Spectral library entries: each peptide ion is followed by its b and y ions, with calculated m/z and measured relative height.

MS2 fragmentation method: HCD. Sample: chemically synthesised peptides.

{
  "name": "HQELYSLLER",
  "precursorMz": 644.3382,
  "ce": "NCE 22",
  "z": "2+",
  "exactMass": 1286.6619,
  "mzs": [175.119, 266.125, 304.162, 395.167, 417.246, 508.251, 530.330, 575.809, 617.362, 671.315, 780.425, 871.431, 893.509, 984.515, 1022.552, 1113.557, 1150.610],
  "intensities": [12, 96, 5, 20, 6, 14, 4, 47, 21, 9, 24, 3, 23, 6, 100, 8, 46],
  "ion": ["y1", "b2", "y2", "b3", "y3", "b4", "y4", "y9^2", "y5", "b5", "y6", "b7", "y7", "b8", "y8", "b9", "y9"]
}

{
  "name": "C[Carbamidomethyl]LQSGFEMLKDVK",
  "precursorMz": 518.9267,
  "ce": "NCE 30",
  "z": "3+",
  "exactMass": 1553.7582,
  "mzs": [147.113, 246.181, 274.122, 361.208, 367.217, 402.181, 431.739, 489.213, 489.303, 505.273, 533.784, 546.234, 577.300, 602.387, 641.329, 655.299, 693.302, 697.871, 733.428, 822.345, 862.470, 953.386, 1009.539, 1066.560, 1153.592],
  "intensities": [34, 100, 34, 10, 4, 17, 3, 3, 15, 5, 14, 5, 53, 18, 41, 10, 4, 11, 22, 4, 17, 1, 5, 9, 10],
  "ion": ["y1", "y2", "b2", "y3", "y6^2", "b3", "y7^2", "b4", "y4", "y8^2", "y9^2", "b5", "y10^2", "y5", "y11^2", "b11^2", "b6", "y12^2", "y6", "b7", "y7", "b8", "y8", "y9", "y10"]
}

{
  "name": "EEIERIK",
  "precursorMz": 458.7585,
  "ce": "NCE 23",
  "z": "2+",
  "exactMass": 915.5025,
  "mzs": [147.113, 259.092, 329.716, 372.177, 394.237, 416.298, 545.341, 658.425, 770.404, 787.467],
  "intensities": [27, 65, 40, 9, 31, 37, 54, 100, 24, 12],
  "ion": ["y1", "b2", "y5^2", "b3", "y6^2", "y3", "y4", "y5", "b6", "y6"]
}

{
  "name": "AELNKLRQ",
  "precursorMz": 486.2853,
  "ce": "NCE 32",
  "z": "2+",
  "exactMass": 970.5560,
  "mzs": [147.076, 201.087, 303.178, 329.703, 386.245, 413.251, 416.262, 450.767, 544.357, 658.399, 771.484],
  "intensities": [7, 75, 22, 9, 58, 14, 49, 21, 45, 100, 73],
  "ion": ["y1", "b2", "y2", "y5^2", "y6^2", "b7^2", "y3", "y7^2", "y4", "y5", "y6"]
}

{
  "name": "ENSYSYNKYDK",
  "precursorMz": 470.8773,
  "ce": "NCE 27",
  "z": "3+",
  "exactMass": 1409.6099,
  "mzs": [147.113, 244.093, 262.140, 277.153, 334.174, 415.706, 425.203, 459.222, 540.753, 553.298, 584.269, 641.291, 667.341, 830.404, 917.436],
  "intensities": [7, 2, 4, 1, 6, 17, 7, 100, 23, 3, 40, 6, 13, 5, 13],
  "ion": ["y1", "b2", "y2", "y4^2", "y5^2", "y6^2", "y3", "y7^2", "y8^2", "y4", "y9^2", "y10^2", "y5", "y6", "y7"]
}

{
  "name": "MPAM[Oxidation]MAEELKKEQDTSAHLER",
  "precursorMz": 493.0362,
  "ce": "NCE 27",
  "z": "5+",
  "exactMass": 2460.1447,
  "mzs": [175.119, 229.101, 277.656, 304.162, 313.174, 356.690, 407.214, 417.246, 438.553, 447.173, 464.728, 481.251, 518.946, 528.757, 554.305, 561.960, 578.214, 593.278, 604.974, 625.342, 628.653, 649.251, 657.326, 672.334, 712.374, 721.345, 745.024, 813.421, 928.448, 1007.997],
  "intensities": [16, 5, 32, 16, 16, 5, 58, 47, 11, 63, 16, 37, 53, 5, 21, 47, 32, 32, 100, 21, 74, 5, 42, 68, 21, 58, 37, 11, 5, 5],
  "ion": ["y1", "b2", "y4^2", "y2", "y5^2", "y6^2", "y7^2", "y3", "y11^3", "b4", "y8^2", "y12^3", "y13^3", "y9^2", "y4", "y14^3", "b5", "y10^2", "y15^3", "y5", "y16^3", "b6", "y11^2", "y17^3", "y6", "y18^3", "y19^3", "y7", "y8", "y17^2"]
}